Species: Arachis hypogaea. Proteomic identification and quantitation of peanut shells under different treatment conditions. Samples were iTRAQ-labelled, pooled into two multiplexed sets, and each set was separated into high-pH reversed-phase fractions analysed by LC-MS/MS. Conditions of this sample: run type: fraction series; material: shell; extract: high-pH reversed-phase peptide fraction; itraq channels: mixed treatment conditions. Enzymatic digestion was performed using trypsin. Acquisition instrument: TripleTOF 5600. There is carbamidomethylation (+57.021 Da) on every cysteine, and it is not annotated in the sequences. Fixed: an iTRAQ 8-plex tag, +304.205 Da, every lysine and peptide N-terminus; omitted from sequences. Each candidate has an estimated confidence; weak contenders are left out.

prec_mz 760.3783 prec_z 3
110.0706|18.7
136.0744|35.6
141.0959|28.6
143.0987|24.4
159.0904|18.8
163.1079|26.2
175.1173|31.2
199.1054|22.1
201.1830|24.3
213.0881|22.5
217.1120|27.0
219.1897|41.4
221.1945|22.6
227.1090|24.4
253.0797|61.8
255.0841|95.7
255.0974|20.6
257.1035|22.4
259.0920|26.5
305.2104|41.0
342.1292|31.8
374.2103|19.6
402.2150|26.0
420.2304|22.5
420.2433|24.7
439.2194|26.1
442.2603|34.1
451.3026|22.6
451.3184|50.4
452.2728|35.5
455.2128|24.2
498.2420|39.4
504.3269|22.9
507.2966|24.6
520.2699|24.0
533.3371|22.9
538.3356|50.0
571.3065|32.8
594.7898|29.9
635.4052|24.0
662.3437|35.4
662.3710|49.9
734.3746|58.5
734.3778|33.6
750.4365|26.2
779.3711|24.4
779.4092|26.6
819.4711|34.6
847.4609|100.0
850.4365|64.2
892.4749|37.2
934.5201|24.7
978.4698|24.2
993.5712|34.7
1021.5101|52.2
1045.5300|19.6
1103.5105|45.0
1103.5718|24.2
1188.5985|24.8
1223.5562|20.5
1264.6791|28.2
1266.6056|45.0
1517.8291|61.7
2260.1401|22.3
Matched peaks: 110.07 [immonium H] | 136.07 [immonium Y] | 175.12 [y1] | 305.21 [intact tag] | 402.22 [y3-NH3] | 571.31 [b2] | 594.79 [b7++] | 734.38 [b3] | 779.37 [y6] | 847.46 [b4] | 850.44 [y7] | 978.47 [y8] | 1188.60 [b7]
Candidates, best first:
1. HEYLPEDLQAMQTPFR	very likely, 90%
Elemental formula: C95[13C]7H155N26[15N]O30S
Calculated monoisotopic mass: 2278.1359 Da
Precursor mass error: -10.0 ppm
Explained intensity: 23%
Order not fixed by the main ion series: H1-E2, P5-D7, M11-F15